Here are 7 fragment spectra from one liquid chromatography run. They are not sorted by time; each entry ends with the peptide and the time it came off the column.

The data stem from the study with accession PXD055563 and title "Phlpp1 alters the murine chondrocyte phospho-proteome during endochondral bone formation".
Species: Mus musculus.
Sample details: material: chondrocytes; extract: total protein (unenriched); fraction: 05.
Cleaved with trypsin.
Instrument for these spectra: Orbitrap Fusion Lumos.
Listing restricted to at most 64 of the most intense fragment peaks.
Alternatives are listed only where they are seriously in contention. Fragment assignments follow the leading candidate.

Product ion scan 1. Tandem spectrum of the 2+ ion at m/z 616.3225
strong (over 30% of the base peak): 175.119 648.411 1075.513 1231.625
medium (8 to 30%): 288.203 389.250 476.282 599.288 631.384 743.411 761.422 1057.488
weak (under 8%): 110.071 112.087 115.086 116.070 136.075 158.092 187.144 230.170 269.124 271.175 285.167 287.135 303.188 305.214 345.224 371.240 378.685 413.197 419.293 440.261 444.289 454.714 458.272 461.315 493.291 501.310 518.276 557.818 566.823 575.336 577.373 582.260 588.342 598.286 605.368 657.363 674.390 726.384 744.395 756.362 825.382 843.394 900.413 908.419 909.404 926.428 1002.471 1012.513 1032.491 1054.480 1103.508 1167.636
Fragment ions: y1 175.119, y4 476.282, y3 389.250, y2 288.203, b3-NH3 588.342, b5-H2O 2+ 413.197, b1 461.315, b6-H2O 926.428, y1-NH3 158.092, y2-NH3 271.175, y4-H2O 458.272, intact tag 305.214, b5 843.394, a3 577.373, b3 605.368, y3-H2O 371.240, immonium R-NH3 112.087, b5-H2O 825.382, b4 756.362, b2-NH3 501.310, b4 2+ 378.685
Rank 1: (tmtpro)-RGSC(triox)STIR, 0.90
tR = 23.7 min

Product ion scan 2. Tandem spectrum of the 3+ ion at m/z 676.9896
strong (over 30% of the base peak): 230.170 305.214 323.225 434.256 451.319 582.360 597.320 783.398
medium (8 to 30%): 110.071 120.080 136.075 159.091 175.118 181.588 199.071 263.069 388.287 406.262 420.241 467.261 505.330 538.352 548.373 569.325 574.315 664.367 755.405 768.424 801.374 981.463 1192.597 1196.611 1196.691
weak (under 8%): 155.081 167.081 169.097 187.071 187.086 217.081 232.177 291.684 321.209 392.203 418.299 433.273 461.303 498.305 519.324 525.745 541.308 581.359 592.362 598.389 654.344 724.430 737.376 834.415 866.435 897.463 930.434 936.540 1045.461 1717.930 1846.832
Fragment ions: y1 451.319, b2 597.320, b3 783.398, y2 582.360, intact tag 305.214, b1 434.256, immonium W 159.091, y4 768.424, immonium Y 136.075, a3 755.405, a1 406.262, a2 569.325, int. M(ox)D 263.069, b5-CH4SO 981.463, int. SE-H2O 199.071, b5 1045.461, b4 930.434, b4-CH4SO 866.435, int. SE 217.081, int. EG 187.071, y5 897.463, y2 2+ 291.684
Rank 1: (tmtpro)-EYWM(ox)DSEGEMK(tmtpro), 0.99
tR = 73.5 min

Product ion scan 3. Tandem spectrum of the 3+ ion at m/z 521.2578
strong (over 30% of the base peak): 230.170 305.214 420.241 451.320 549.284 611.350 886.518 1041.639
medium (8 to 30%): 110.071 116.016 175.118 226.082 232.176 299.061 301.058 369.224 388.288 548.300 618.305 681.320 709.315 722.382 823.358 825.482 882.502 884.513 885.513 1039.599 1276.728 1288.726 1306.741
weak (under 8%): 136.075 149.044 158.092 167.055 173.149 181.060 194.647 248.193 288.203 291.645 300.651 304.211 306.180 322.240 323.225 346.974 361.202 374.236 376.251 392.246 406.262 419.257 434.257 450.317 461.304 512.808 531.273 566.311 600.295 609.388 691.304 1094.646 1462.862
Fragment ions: y1 451.320, b1 420.241, b2 549.284, intact tag 305.214, y2 611.350, b3 709.315, a3 681.320, y3-NH3 722.382, b4 823.358, a1 392.246, b3-H2O 691.304, b2-H2O 531.273, y2 2+ 306.180
Rank 1: (tmtpro)-N(deam)EC(cam)NQC(cam)K(tmtpro), 0.99
tR = 31.4 min

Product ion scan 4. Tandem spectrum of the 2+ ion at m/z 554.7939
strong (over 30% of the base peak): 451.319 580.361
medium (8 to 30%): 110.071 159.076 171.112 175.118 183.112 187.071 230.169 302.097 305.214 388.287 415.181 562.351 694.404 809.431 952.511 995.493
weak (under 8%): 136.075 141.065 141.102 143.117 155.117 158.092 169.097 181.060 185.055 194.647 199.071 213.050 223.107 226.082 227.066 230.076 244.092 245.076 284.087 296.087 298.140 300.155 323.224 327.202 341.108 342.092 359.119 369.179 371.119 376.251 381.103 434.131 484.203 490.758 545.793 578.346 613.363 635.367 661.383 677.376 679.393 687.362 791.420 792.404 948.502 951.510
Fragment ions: y1 451.319, y2 580.361, intact tag 305.214, b2 171.112, y2-H2O 562.351, y3 694.404, int. GE 187.071, y4 809.431, int. GE-CO 159.076, int. GED 302.097, y6 995.493, b4 415.181, int. ED-H2O 227.066, y4-NH3 792.404, int. DN 230.076, int. EDN-H2O 341.108, a2 143.117, y3-NH3 677.376, b3 300.155, int. ED 245.076, int. EDN 359.119, int. NE-H2O 226.082, int. NE 244.092, y4-H2O 791.420, int. GED-H2O 284.087, parent-H2O 2+ 545.793
Rank 1: IGEDNEK(tmtpro), 0.99
tR = 26.9 min

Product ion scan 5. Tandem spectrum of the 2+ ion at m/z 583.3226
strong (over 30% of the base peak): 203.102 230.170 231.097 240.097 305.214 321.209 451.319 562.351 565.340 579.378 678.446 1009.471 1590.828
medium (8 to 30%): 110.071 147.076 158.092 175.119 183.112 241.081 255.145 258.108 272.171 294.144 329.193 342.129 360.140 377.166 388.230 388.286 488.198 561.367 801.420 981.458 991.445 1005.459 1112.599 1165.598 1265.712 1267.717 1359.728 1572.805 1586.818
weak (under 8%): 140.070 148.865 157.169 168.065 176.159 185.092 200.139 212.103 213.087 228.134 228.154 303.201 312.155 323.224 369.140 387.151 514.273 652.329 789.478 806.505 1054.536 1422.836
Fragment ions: y1 451.319, y2 579.378, b2 231.097, intact tag 305.214, a2 203.102, y2-NH3 562.351, y3 678.446, y2-H2O 561.367, b3 360.140, b4 488.198, b3-H2O 342.129, y4-NH3 789.478, int. EEQ-H2O 369.140, b2-H2O 213.087, int. EEQ 387.151, y4 806.505
Rank 1: TEEQVQK(tmtpro), 0.99
tR = 28.0 min

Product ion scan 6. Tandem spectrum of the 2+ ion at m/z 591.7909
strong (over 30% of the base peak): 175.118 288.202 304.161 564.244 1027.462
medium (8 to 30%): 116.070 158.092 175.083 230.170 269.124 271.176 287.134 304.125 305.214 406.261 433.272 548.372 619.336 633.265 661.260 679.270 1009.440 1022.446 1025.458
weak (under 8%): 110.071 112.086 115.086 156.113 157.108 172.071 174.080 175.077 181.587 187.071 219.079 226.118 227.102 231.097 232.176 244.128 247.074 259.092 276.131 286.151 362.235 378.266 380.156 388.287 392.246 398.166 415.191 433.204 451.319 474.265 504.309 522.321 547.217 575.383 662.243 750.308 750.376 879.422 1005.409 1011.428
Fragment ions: y4 564.244, y1 175.118, y2 304.161, y1-NH3 158.092, y5 679.270, b3 619.336, intact tag 305.214, b1 433.272, y2-NH3 287.134, y5-H2O 661.260, y5-NH3 662.243, y4-NH3 547.217, b2 504.309, immonium R-NH3 112.086, y3 433.204, y6 750.308, b5 879.422, int. EE 259.092, int. AN(deam) 187.071, y1-H2O 157.108, int. N(deam)M-CO 219.079, b4 750.376, y3-H2O 415.191, y2-H2O 286.151, int. EE-CO 231.097, int. N(deam)M 247.074
Rank 1: (tmtpro)-QAN(deam)MEER, 0.99
tR = 27.8 min

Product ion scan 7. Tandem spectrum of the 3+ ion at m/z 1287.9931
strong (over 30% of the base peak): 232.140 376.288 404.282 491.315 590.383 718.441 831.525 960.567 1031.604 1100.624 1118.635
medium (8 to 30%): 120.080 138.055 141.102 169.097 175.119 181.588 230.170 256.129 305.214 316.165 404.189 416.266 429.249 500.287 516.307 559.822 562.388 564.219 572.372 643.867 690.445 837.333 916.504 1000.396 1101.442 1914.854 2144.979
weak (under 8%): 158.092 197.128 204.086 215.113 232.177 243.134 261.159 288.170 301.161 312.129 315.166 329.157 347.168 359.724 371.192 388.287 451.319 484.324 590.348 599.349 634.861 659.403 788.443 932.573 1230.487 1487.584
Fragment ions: b4 718.441, y2 232.140, b6 960.567, b1 404.282, b8 1118.635, b7 1031.604, b5 831.525, b2 491.315, b3 590.383, b8-H2O 1100.624, a1 376.288, int. PAF 316.165, intact tag 305.214, int. PA 169.097, y1 175.119, y5 564.219, b3-H2O 572.372, y7 837.333, int. ASP 256.129, y9 1101.442, a3 562.388, int. PAFLA 500.287, y4 404.189, a4 690.445, int. PAFL 429.249, int. PA-CO 141.102, y8 1000.396, int. PEK(tmtpro)EQ 916.504, immonium F 120.080, y1-NH3 158.092, a6 932.573, y3 347.168, y2-NH3 215.113, int. VP 197.128, int. LE 243.134, int. SVQ 315.166, int. FL 261.159, y3-H2O 329.157, int. QLE 371.192, int. PEK(tmtpro) 659.403, y10 1230.487, int. PEK(tmtpro)E 788.443, y12 1487.584
Rank 1: (tmtpro)-VSVQLEASPAFLAVPEK(tmtpro)EQETYC(cam)IC(cam)GN(deam)GR, 0.99
tR = 106.2 min